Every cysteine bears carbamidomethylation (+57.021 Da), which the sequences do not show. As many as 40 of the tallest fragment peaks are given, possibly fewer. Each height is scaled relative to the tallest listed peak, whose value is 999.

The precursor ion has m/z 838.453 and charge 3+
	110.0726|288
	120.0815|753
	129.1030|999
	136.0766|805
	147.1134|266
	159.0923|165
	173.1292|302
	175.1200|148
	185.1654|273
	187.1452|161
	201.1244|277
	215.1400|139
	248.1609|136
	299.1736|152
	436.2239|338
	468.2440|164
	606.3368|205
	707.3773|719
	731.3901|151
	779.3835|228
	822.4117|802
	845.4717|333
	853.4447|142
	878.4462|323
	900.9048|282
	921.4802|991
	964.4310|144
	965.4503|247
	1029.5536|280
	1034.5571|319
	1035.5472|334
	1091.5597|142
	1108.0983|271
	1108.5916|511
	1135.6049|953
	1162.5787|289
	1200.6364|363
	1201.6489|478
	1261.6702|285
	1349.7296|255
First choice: INLIPNKQDQTLTIVDTGIGMTK 0.90
Calculated mass: 2512.3571 Da
Intensity explained: 44%
Protein: Heat shock protein HSP 90-alpha A2 (HSP90AA2P, Q14568)
Protein positions: 78-100
Organism: Homo sapiens
Ions assigned:
147.11 → y1
248.16 → y2
436.22 → y4
606.34 → y6
707.38 → y7
822.41 → y8
921.48 → y9
1034.56 → y10
1135.60 → y11
1349.73 → y13
1200.64 → y22^2
129.10 → y1-H2O

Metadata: This sample is of Homo sapiens origin. Fragmentation | HCD.